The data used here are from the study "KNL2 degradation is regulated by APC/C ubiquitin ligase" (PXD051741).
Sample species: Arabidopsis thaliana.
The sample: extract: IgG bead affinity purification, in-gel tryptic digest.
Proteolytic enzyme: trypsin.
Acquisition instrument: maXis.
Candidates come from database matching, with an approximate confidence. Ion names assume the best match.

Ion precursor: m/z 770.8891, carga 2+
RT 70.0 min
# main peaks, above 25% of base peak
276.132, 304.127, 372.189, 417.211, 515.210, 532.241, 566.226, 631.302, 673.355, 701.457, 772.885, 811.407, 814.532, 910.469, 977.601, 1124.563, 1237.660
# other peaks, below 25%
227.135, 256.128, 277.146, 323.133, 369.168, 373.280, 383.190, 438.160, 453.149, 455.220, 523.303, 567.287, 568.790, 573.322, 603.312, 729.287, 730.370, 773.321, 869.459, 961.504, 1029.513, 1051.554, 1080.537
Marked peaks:
- 276.13: a2
- 304.13: b2
- 417.21: b3
- 515.21: b4-NH3
- 532.24: b4
- 566.23: int. C[Carbamidomethyl]EYI
- 603.31: a5
- 631.30: b5
- 730.37: b6
- 811.41: y6
- 910.47: y7
- 1124.56: y9
- 1237.66: y10
Leading candidate: [Delta:H(2)C(2)]-YNIDVVC[Carbamidomethyl]EYIVK
ID confidence: 40%
Not ruled out: nothing close